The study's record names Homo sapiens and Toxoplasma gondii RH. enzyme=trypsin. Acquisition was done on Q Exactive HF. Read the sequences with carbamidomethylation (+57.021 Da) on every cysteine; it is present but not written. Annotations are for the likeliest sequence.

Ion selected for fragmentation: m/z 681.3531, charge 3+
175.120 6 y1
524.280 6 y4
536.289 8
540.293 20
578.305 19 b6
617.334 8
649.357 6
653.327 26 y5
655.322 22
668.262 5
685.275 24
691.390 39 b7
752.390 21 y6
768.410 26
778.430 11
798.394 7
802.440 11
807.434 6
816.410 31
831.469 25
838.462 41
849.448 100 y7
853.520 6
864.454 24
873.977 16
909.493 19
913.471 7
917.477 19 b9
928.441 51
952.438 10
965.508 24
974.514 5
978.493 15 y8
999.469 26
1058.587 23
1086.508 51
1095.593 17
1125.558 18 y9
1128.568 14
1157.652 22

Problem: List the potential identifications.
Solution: {"AAAHNLLPEFEPVETFTR": 0.99}
Probably mixed in: MKPLDGSALYTGSALDFVR (3+, m/z 681.02): 807.434 = y7; 864.454 = y8; 965.508 = y9; 1128.568 = y10